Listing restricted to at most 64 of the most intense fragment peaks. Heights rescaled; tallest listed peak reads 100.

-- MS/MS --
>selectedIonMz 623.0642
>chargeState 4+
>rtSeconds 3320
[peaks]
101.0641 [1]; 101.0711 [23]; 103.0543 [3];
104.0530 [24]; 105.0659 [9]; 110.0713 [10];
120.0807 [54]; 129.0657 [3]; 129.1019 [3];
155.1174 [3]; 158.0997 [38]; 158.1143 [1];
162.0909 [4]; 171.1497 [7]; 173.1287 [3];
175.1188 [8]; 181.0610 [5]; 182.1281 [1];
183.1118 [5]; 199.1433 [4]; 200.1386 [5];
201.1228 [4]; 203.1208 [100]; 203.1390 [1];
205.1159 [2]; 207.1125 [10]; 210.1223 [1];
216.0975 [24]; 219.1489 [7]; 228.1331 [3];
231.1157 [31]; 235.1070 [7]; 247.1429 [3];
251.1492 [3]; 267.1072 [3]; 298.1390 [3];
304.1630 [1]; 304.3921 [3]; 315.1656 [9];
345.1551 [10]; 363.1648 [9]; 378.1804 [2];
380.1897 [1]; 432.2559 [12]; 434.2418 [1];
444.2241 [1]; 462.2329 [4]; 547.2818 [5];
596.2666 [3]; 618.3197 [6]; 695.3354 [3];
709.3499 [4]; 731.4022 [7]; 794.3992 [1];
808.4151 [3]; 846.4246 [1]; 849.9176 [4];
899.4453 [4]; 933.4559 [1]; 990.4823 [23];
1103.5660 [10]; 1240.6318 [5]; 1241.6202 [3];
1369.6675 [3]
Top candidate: MVFSQVVTDLEHLGSDLADKER 0.99
Formula: C107H173N29O37S | Calculated mass: 2488.2268 Da | Precursor error: +0.4 ppm | Explained intensity: 82% | Backbone bonds with an ion: 16 of 21 | Neutral mass: 2488.228 Da
Peak identities:
m/z 203.12: a2+
m/z 120.08: Imm-F
m/z 231.12: b2+
m/z 216.10: int. SQ
m/z 104.05: Imm-M
m/z 990.48: y9+
m/z 101.07: Imm-Q
m/z 432.26: y3+
m/z 345.16: int. FSQ-H2O
m/z 207.11: int. FS-CO
m/z 110.07: Imm-H
m/z 1103.57: y10+
m/z 315.17: int. SQV
m/z 363.16: int. FSQ
m/z 175.12: y1+
m/z 235.11: int. FS
m/z 219.15: int. VF-CO
m/z 731.40: y6+
m/z 171.15: int. VV-CO
m/z 618.32: y5+
m/z 1240.63: y11+
m/z 183.11: int. VT-H2O
m/z 547.28: y4+
m/z 200.14: int. QV-CO
m/z 462.23: int. VFSQ
m/z 199.14: int. VV
m/z 899.45: y16++
m/z 849.92: y15++
m/z 201.12: int. VT
m/z 247.14: int. VF
m/z 228.13: int. QV
m/z 1369.67: y12+
m/z 173.13: int. VT-CO
m/z 251.15: int. HL
m/z 267.11: int. EH
m/z 378.18: b3+
m/z 933.46: y8+
m/z 380.19: int. LEH
m/z 846.42: y7+
m/z 304.16: y2+

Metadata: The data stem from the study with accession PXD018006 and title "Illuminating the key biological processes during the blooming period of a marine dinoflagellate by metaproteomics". The sample analysed here came from Prorocentrum donghaiense. Protease used: trypsin. MS/MS on Q Exactive HF, fragmentation by HCD.